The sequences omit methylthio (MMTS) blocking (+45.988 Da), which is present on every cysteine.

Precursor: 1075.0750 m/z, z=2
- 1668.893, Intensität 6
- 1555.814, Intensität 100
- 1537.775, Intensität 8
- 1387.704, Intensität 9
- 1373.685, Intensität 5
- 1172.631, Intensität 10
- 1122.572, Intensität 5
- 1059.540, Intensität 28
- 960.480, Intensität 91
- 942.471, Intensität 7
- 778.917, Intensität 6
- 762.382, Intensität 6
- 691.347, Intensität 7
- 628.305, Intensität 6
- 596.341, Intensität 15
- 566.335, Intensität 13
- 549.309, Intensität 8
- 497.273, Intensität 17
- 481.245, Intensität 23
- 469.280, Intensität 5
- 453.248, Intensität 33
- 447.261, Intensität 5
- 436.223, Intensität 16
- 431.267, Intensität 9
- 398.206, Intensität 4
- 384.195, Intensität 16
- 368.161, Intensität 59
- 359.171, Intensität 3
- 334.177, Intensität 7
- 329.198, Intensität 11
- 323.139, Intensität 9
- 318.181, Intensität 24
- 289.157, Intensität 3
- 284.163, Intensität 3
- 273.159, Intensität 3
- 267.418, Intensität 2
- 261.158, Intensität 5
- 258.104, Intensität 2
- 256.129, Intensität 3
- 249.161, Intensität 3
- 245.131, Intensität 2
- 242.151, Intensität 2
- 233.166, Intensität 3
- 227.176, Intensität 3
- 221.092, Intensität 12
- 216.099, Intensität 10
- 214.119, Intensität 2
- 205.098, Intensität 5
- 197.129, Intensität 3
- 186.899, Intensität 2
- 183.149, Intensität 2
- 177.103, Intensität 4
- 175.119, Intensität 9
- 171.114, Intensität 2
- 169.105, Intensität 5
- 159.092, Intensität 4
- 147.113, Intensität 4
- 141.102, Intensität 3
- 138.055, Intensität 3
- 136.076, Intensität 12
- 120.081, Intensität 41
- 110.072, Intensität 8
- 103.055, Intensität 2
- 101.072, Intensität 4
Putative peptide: YGFLLPASQIVPTAQETWK
Reliability: high
Modifications: none | Molecular formula: C102H153N23O28 | Mass error: +4.6 ppm | Share of listed intensity explained: 75% | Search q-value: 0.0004 | Measured neutral mass: 2148.135 Da | Order taken from the database: Y1-G2, P6-Q9, P12-T13, Q15-W18
Assigned peaks: immonium Q = 101.072 | immonium F = 120.081 | immonium Y = 136.076 | y1 = 147.113 | immonium W = 159.092 | int GF-28 = 177.103 | int VP = 197.129 | int GF = 205.098 | int SQ = 216.099 | b2 = 221.092 | int LL = 227.176 | int FL-28 = 233.166 | int QI = 242.151 | int PAS = 256.129 | int FL = 261.158 | int GFL = 318.181 | b3 = 368.161 | int PTAQ = 398.206 | int GFLL = 431.267 | a4 = 453.248 | b4 = 481.245 | int PASQI = 497.273 | int PASQIV = 596.341 | y5 = 691.347 | y6 = 762.382 | y8-18 = 942.471 | y8 = 960.480 | y9 = 1059.540 | y10 = 1172.631 | y14 = 1555.814 | y15 = 1668.893

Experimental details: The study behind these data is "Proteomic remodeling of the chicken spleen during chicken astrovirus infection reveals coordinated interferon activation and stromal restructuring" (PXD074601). Sample organism: Gallus gallus. Sample conditions: strain: specific-pathogen-free White Leghorn; material: spleen; time: 4 days post-infection. Digestion was done with trypsin. The experiment used Q Exactive as its mass spectrometer.